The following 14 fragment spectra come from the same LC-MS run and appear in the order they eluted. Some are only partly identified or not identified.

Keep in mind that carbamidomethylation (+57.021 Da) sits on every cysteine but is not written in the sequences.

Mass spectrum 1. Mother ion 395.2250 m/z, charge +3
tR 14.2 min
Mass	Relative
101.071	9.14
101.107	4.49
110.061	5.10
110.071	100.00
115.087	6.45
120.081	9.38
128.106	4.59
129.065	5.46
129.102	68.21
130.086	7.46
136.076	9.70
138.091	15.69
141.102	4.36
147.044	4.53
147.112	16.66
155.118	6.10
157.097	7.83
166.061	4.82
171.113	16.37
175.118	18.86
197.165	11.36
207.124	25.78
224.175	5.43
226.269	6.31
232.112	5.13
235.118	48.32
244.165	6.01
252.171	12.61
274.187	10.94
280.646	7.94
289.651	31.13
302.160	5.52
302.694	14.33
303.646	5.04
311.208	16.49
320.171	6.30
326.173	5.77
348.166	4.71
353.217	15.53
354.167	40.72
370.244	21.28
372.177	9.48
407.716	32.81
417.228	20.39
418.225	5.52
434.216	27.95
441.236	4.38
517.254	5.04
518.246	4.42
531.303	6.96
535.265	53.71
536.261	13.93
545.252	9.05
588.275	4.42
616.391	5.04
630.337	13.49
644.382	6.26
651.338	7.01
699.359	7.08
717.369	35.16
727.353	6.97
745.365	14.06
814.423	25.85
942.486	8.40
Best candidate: KLGAPS(-h2o)ITCVR (confidence 65%); KLGAPSIT(-h2o)CVR (confidence 5%); none of these (confidence 30%)
Matched peaks for the first candidate: 535.265 -> y4, 717.369 -> y6, 407.716 -> y7++, 434.216 -> y3, 814.423 -> y7, 370.244 -> b4, 175.118 -> y1, 353.217 -> b4-NH3, 630.337 -> y5-H2O, 274.187 -> y2, 942.486 -> y9, 699.359 -> y6-H2O, 224.175 -> b2-H2O, 517.254 -> y4-H2O, 101.107 -> a1, 141.102 -> b3-H2O++

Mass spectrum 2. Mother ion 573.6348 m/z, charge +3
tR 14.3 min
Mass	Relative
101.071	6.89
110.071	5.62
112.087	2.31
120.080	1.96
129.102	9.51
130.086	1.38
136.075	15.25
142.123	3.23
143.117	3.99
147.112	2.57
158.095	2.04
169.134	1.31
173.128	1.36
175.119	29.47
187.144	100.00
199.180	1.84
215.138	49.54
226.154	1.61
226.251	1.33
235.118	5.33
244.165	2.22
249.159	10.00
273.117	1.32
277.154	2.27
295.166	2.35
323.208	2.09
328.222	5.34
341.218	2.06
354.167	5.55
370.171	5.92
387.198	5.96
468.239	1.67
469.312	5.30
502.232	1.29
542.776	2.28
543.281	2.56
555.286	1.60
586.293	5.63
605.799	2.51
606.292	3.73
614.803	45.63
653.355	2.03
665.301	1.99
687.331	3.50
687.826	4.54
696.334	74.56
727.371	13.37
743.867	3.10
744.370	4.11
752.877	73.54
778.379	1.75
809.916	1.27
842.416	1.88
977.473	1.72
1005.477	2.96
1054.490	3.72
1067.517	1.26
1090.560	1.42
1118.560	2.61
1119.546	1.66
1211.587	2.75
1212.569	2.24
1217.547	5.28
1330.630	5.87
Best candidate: TIIYGSSNRPSGVPDR (confidence 85%); TIIYSGNSRPSGVPDR (confidence 5%)
Explained intensity: 81% | Bond coverage: 9 of 15 | Residues whose order the peaks leave open: T1-I2, S7-R9, P10-S11, G12-V13, P14-D15
Matched peaks for the first candidate: 187.144 -> a2, 696.334 -> y13++, 752.877 -> y14++, 215.138 -> b2, 614.803 -> y12++, 175.119 -> y1, 136.075 -> imm(Y), 727.371 -> y7, 249.159 -> int(IY-CO), 387.198 -> y3, 370.171 -> y3-NH3, 586.293 -> y11++, 328.222 -> b3, 687.826 -> y13-NH3++, 744.370 -> y14-NH3++, 606.292 -> y12-NH3++, 687.331 -> y13-H2O++, 743.867 -> y14-H2O++, 543.281 -> y5, 605.799 -> y12-H2O++, 112.087 -> imm(R-NH3), 542.776 -> y10++, 277.154 -> int(IY), 158.095 -> y1-NH3, 273.117 -> y2-NH3, 1067.517 -> y10-NH3

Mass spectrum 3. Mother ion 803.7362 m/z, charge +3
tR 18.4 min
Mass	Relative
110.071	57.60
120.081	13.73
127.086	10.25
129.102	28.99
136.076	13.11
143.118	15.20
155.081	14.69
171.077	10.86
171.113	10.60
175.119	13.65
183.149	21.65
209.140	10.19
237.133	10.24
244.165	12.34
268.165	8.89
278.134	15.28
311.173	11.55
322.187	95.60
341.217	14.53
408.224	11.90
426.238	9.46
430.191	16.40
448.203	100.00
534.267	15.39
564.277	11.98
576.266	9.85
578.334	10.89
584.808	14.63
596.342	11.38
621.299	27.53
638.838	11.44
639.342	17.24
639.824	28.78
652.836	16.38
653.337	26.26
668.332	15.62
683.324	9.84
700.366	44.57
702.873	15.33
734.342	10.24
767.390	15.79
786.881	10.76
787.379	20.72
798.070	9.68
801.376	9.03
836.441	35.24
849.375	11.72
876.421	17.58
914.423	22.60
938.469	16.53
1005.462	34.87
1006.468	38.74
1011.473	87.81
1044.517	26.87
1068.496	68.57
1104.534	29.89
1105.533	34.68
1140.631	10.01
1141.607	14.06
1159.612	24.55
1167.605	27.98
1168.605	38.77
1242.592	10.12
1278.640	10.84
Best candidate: WPLRGPEPPHHVEAAAEPDFR as its M+1 isotope (confidence 90%)
Explained intensity: 39% | Bond coverage: 9 of 20 | Residues whose order the peaks leave open: W1-E7, P8-H10, A16-E17, P18-D19
Matched peaks: 322.187 -> y2, 110.071 -> imm(H), 1168.605 -> b10 13C, 1006.468 -> y9 13C, 836.441 -> b7, 1005.462 -> y9, 1105.533 -> y10 13C, 1104.534 -> y10, 1167.605 -> b10, 621.299 -> y11++, 653.337 -> b11++ 13C, 787.379 -> y7-H2O, 876.421 -> y8, 652.836 -> b11++, 534.267 -> y4, 120.081 -> imm(F), 175.119 -> y1, 786.881 -> y14++, 734.342 -> y6

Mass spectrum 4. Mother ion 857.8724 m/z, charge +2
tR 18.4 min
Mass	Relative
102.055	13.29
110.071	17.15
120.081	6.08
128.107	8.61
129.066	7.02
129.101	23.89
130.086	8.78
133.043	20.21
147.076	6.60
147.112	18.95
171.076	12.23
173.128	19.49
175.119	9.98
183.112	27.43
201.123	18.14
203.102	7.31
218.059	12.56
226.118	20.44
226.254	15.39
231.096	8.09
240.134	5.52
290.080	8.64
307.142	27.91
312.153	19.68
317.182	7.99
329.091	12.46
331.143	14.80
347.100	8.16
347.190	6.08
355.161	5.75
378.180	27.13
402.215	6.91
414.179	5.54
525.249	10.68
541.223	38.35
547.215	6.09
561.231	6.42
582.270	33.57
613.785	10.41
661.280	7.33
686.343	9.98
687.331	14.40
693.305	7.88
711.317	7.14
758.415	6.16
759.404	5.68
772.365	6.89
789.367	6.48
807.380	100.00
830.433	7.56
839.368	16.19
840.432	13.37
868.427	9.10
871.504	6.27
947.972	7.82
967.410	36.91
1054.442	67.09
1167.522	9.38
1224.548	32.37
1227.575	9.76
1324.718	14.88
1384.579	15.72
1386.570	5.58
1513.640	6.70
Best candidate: VTECGLSCPQGFACK as its M+1 isotope (confidence 99%)
Explained intensity: 66% | Bond coverage: 12 of 14 | Residues whose order the peaks leave open: V1-T2, P9-Q10
Matched peaks: 807.380 -> y7, 1054.442 -> y9, 967.410 -> y8, 582.270 -> y5, 1224.548 -> y11, 307.142 -> y2, 183.112 -> b2-H2O, 378.180 -> y3, 129.101 -> y1-H2O, 226.118 -> int(PQ), 133.043 -> imm(C(cam)), 312.153 -> b3-H2O, 173.128 -> a2, 147.112 -> y1, 201.123 -> b2, 1384.579 -> y12, 331.143 -> int(CGL), 102.055 -> imm(E), 218.059 -> int(CG), 329.091 -> int(ECG-H2O), 525.249 -> y4, 1167.522 -> y10, 130.086 -> y1-NH3, 290.080 -> int(EC), 347.100 -> int(ECG), 231.096 -> int(TE), 693.305 -> y6-NH3, 203.102 -> int(TE-CO), 547.215 -> b5, 120.081 -> imm(F)

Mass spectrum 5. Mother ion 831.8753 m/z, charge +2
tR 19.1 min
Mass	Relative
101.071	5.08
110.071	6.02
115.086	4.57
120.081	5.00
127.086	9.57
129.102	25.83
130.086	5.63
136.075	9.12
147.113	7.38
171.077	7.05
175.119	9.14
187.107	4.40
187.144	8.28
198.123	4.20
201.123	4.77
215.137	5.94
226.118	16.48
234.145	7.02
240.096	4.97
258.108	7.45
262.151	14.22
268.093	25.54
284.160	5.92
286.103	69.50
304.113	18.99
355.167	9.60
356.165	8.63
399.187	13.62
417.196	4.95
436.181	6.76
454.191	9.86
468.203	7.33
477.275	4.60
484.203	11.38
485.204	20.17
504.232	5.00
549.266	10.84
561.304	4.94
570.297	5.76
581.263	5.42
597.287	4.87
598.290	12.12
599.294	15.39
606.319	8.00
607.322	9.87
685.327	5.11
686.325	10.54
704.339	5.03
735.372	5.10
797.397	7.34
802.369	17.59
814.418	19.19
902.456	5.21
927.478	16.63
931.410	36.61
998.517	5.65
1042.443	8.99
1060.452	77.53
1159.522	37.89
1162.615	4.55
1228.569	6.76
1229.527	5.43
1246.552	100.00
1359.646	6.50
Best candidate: DSTISVEEN(-nh3)GVSAESR (confidence 70%); none of these (confidence 30%)
Matched peaks: 1246.552 -> y12, 1060.452 -> y10, 286.103 -> b3-H2O, 1159.522 -> y11, 931.410 -> y9, 304.113 -> b3, 802.369 -> y8, 262.151 -> y2, 399.187 -> b4-H2O, 549.266 -> y5, 175.119 -> y1, 1042.443 -> y10-H2O, 187.144 -> int(TI-CO), 1359.646 -> y13, 215.137 -> int(TI), 1229.527 -> y12-NH3, 504.232 -> b5, 417.196 -> b4, 201.123 -> int(IS), 187.107 -> int(SV)

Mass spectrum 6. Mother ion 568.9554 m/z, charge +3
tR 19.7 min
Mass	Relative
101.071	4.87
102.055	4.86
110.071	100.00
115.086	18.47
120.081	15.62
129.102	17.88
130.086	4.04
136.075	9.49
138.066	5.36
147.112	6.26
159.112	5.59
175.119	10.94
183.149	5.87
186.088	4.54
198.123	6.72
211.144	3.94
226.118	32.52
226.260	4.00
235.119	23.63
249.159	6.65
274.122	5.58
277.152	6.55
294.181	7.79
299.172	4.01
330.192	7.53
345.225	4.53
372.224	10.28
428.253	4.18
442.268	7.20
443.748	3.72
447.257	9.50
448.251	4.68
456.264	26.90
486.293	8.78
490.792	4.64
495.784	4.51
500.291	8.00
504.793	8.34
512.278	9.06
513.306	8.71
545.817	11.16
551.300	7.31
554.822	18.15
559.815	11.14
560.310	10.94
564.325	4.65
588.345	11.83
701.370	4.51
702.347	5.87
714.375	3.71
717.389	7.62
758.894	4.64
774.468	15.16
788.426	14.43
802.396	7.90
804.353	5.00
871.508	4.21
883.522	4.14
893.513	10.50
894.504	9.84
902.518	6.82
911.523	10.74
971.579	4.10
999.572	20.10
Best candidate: VSLVEDHIAEGSVAVR and an aluminium ion in place of three protons (+23.958 Da), position not fixed by the fragments (confidence 40%); none of these (confidence 60%)
Matched peaks: 110.071 -> imm(H), 788.426 -> y8, 588.345 -> y6, 175.119 -> y1, 717.389 -> y7, 159.112 -> a2, 804.353 -> b7, 102.055 -> imm(E), 345.225 -> y3

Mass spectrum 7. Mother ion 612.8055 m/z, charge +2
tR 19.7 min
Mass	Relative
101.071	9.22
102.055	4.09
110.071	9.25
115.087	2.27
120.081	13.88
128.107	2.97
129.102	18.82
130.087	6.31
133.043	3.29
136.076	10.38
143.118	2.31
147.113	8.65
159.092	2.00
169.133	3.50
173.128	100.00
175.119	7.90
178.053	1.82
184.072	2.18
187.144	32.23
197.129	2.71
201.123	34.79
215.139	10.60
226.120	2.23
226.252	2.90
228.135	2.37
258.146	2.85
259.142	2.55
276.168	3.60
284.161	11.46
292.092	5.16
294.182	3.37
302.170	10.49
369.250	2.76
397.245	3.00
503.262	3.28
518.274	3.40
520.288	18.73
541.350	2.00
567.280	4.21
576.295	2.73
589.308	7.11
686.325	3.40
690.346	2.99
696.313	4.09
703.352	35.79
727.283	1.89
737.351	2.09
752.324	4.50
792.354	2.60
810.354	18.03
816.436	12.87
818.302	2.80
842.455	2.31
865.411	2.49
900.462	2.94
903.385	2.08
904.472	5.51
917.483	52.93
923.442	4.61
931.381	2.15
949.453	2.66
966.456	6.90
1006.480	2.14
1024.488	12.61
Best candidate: TVTINCP(ox)FTR (confidence 65%); none of these (confidence 35%)
Matched peaks: 173.128 -> a2, 201.123 -> b2, 187.144 -> int(TI-CO), 810.354 -> y6, 120.081 -> imm(F), 1024.488 -> y8, 284.161 -> b3-H2O, 215.139 -> int(TI), 302.170 -> b3, 175.119 -> y1, 923.442 -> y7, 696.313 -> y5, 276.168 -> y2, 518.274 -> y4-H2O, 133.043 -> imm(C(cam)), 397.245 -> b4-H2O, 197.129 -> int(TI-H2O), 949.453 -> b8, 792.354 -> y6-H2O, 259.142 -> y2-NH3, 228.135 -> int(IN), 1006.480 -> y8-H2O

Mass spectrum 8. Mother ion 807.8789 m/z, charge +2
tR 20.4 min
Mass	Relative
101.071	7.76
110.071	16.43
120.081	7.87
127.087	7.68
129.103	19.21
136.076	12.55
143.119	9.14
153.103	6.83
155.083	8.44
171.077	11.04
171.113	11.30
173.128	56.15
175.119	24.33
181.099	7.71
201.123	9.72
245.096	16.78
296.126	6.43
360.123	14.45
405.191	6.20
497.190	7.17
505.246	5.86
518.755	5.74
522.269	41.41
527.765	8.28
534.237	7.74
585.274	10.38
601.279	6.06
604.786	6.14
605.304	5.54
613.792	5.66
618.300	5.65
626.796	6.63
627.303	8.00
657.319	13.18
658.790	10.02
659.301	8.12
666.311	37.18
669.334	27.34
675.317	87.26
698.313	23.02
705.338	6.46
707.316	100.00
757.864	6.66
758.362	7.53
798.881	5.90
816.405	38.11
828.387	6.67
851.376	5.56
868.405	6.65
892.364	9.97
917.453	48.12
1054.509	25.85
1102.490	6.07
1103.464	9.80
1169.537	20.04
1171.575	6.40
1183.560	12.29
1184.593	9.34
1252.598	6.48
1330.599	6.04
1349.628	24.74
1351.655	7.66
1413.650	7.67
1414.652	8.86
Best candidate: TVPM(ox)DHTFFPSYR as its M+1 isotope (confidence 95%)
Explained intensity: 63% | Bond coverage: 9 of 12 | Residues whose order the peaks leave open: T1-V2, P10-Y12
Matched peaks: 707.316 -> y11++, 675.317 -> y11-CH4SO++, 173.128 -> a2, 917.453 -> y7, 522.269 -> y4, 816.405 -> y6, 669.334 -> y5, 1054.509 -> y8, 1349.628 -> y11-CH4SO, 175.119 -> y1, 698.313 -> y11-H2O++, 1169.537 -> y9, 245.096 -> int(PM(ox)), 110.071 -> imm(H), 360.123 -> int(PM(ox)D), 136.076 -> imm(Y), 585.274 -> y9++, 658.790 -> y10++, 201.123 -> b2, 120.081 -> imm(F), 518.755 -> y8-H2O++

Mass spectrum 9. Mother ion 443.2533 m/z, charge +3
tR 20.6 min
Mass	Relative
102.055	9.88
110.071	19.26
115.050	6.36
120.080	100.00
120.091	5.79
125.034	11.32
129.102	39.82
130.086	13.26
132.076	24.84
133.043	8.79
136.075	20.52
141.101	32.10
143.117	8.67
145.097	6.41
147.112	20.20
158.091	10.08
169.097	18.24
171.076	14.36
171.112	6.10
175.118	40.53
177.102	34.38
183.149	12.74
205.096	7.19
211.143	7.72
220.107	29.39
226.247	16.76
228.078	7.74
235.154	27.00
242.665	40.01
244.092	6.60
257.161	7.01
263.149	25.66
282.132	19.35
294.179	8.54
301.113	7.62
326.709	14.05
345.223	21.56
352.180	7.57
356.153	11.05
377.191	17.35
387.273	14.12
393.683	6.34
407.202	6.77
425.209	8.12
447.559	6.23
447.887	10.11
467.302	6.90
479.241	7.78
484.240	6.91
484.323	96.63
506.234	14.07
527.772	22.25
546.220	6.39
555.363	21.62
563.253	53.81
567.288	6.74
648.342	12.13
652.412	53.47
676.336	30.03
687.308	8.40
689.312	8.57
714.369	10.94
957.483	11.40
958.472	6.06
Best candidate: (+26)-VHNEGLPAPIVR (confidence 90%)
Explained intensity: 53% | Bond coverage: 9 of 11 | Residues whose order the peaks leave open: V1-H2, I10-V11
Matched peaks: 484.323 -> y4, 563.253 -> b5, 652.412 -> y6, 175.118 -> y1, 242.665 -> y4++, 141.101 -> int(PA-CO), 676.336 -> b6, 235.154 -> a2, 263.149 -> b2, 555.363 -> y5, 282.132 -> b5++, 110.071 -> imm(H), 169.097 -> int(PA), 377.191 -> b3, 387.273 -> y3, 506.234 -> b4, 326.709 -> y6++, 183.149 -> int(LP-CO), 648.342 -> a6, 158.091 -> y1-NH3, 102.055 -> imm(E), 143.117 -> int(GL-CO), 211.143 -> int(LP), 301.113 -> int(NEG), 257.161 -> y2-NH3, 244.092 -> int(NE), 171.112 -> int(GL)

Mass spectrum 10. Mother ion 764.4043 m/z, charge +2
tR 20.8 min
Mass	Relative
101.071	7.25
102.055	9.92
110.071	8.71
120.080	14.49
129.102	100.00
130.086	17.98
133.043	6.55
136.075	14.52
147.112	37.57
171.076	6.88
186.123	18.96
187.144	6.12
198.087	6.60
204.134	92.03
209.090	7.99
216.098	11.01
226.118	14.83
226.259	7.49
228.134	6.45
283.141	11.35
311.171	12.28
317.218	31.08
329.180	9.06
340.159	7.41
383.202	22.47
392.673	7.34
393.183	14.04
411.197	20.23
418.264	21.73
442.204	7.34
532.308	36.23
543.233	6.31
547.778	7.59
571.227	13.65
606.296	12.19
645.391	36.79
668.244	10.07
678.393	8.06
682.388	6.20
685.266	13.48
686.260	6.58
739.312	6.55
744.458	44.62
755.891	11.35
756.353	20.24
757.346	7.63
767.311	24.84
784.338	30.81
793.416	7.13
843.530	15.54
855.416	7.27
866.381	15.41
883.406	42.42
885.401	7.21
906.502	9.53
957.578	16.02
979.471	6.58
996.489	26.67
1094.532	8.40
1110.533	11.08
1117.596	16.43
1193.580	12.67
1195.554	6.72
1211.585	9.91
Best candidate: KN(-nh3)GGACNVVINTLGK (confidence 75%); none of these (confidence 25%)
Matched peaks: 129.102 -> y1-H2O, 204.134 -> y2, 744.458 -> y7, 883.406 -> b9, 147.112 -> y1, 645.391 -> y6, 532.308 -> y5, 317.218 -> y3, 784.338 -> b8, 996.489 -> b10, 767.311 -> b8-NH3, 383.202 -> a5, 418.264 -> y4, 411.197 -> b5, 186.123 -> y2-H2O, 130.086 -> y1-NH3, 1117.596 -> y10, 957.578 -> y9, 843.530 -> y8, 866.381 -> b9-NH3, 226.118 -> b2, 393.183 -> b5-H2O, 571.227 -> b6, 685.266 -> b7, 1193.580 -> b12-H2O, 311.171 -> int(INT-H2O), 606.296 -> b12++, 755.891 -> parent-NH3++, 283.141 -> b3, 1110.533 -> b11, 216.098 -> int(NT), 668.244 -> b7-NH3, 1211.585 -> b12, 329.180 -> int(INT), 209.090 -> b2-NH3, 340.159 -> b4, 392.673 -> b8++, 442.204 -> b9++, 855.416 -> a9, 198.087 -> int(NT-H2O), 979.471 -> b10-NH3, 133.043 -> imm(C(cam)), 228.134 -> int(IN), 543.233 -> a6

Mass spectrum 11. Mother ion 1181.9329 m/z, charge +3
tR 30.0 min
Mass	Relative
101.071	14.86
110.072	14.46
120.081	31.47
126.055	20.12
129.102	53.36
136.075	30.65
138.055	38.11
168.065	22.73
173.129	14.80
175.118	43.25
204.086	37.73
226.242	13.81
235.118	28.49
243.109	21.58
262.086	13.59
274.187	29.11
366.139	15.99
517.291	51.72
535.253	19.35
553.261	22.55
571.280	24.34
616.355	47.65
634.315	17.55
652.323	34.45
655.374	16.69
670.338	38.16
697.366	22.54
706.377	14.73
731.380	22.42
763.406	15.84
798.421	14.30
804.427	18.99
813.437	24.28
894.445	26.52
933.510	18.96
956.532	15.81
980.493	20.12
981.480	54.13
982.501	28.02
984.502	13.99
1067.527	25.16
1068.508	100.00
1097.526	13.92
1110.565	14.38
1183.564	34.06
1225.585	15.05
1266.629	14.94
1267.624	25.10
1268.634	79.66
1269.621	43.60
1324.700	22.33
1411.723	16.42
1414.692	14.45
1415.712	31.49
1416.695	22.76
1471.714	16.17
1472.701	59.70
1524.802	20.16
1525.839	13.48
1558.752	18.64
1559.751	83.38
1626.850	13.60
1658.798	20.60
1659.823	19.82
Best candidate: no reliable match

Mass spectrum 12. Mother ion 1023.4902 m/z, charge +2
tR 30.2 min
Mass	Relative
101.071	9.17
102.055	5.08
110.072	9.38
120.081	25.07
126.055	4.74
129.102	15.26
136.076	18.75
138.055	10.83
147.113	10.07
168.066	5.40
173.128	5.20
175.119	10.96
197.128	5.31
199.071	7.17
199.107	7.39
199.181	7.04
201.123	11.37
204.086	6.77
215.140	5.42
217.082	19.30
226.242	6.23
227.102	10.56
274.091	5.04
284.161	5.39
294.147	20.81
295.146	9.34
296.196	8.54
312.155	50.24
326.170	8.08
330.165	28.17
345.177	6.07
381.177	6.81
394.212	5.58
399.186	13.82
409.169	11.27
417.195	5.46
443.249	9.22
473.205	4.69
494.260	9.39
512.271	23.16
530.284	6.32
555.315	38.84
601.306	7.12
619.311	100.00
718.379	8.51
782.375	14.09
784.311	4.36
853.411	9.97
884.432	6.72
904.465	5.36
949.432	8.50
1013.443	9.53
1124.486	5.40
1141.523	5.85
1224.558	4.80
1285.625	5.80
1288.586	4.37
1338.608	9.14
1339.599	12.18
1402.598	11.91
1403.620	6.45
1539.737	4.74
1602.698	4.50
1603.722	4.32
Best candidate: DTILSINFQCAYPLDM(ox)K as its M+1 isotope (confidence 99%)
Explained intensity: 70% | Bond coverage: 14 of 16 | Residues whose order the peaks leave open: D1-T2, P13-L14
Matched peaks: 619.311 -> y5, 312.155 -> b3-H2O, 555.315 -> y5-CH4SO, 330.165 -> b3, 120.081 -> imm(F), 512.271 -> b5-H2O, 294.147 -> y2, 217.082 -> b2, 136.076 -> imm(Y), 129.102 -> y1-H2O, 782.375 -> y6, 1402.598 -> y11, 201.123 -> int(LS), 409.169 -> y3, 147.113 -> y1, 853.411 -> y7, 1013.443 -> y8, 443.249 -> b4, 101.071 -> imm(Q), 1338.608 -> y11-CH4SO, 718.379 -> y6-CH4SO, 326.170 -> int(PLD), 199.071 -> b2-H2O, 601.306 -> y5-H2O, 530.284 -> b5, 345.177 -> y3-CH4SO, 215.140 -> int(TI), 1124.486 -> y9-NH3, 904.465 -> b8, 197.128 -> int(TI-H2O), 173.128 -> int(LS-CO), 473.205 -> int(PLDM(ox)), 1288.586 -> y10

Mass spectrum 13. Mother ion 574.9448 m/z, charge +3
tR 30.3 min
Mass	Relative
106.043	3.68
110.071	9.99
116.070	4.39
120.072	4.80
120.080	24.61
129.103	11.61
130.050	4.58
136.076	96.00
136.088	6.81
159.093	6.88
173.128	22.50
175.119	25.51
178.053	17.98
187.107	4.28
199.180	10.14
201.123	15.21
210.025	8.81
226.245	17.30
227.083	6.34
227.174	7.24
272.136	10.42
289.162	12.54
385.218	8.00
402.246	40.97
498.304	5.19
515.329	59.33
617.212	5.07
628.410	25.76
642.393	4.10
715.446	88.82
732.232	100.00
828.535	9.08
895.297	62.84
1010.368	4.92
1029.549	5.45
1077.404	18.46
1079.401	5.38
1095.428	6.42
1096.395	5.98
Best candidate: (fo)-MPCAEDYLSLILNR (confidence 85%); none of these (confidence 15%)
Explained intensity: 79% | Bond coverage: 9 of 13 | Residues whose order the peaks leave open: M1-E5
Matched peaks: 732.232 -> b6, 136.076 -> imm(Y), 715.446 -> y6, 895.297 -> b7, 515.329 -> y4, 402.246 -> y3, 628.410 -> y5, 175.119 -> y1, 173.128 -> int(LS-CO), 1077.404 -> b9-H2O, 201.123 -> int(LS), 289.162 -> y2, 272.136 -> y2-NH3, 199.180 -> int(LI-CO), 828.535 -> y7, 385.218 -> y3-NH3, 227.174 -> int(LI), 498.304 -> y4-NH3, 617.212 -> b5

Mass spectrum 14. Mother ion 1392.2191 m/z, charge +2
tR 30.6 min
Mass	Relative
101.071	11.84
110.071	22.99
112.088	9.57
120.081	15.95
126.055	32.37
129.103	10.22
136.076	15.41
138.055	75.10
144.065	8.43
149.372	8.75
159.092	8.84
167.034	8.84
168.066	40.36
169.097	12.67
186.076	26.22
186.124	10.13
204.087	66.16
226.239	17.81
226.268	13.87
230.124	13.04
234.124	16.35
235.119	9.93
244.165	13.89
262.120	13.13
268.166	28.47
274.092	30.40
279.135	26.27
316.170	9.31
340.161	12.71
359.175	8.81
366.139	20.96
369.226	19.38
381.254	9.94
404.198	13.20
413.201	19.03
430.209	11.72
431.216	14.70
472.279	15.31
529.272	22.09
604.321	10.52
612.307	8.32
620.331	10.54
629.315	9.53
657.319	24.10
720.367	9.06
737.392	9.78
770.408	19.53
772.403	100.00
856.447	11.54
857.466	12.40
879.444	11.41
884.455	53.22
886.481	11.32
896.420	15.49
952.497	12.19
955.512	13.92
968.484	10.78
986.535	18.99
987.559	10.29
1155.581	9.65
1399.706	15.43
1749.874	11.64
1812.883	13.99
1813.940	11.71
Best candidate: NFPAVLAGSLYTM(ox)SSQLTLPASLCPK as its M+1 isotope (confidence 90%)
Explained intensity: 30% | Bond coverage: 12 of 25 | Residues whose order the peaks leave open: N1-F2, L6-G8, Y11-L17, T18-L19, P20-A21, S22-L23, P25-K26
Matched peaks: 772.403 -> y7, 268.166 -> int(PAV), 529.272 -> b5, 770.408 -> b8, 986.535 -> y9, 234.124 -> a2, 120.081 -> imm(F), 136.076 -> imm(Y), 1812.883 -> y16, 244.165 -> y2, 404.198 -> y3, 262.120 -> b2, 857.466 -> b9, 101.071 -> imm(Q), 430.209 -> b4, 604.321 -> y5, 129.103 -> y1-H2O, 359.175 -> b3

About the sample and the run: Digestion was done with trypsin. The instrument in this experiment was Orbitrap Exploris 480.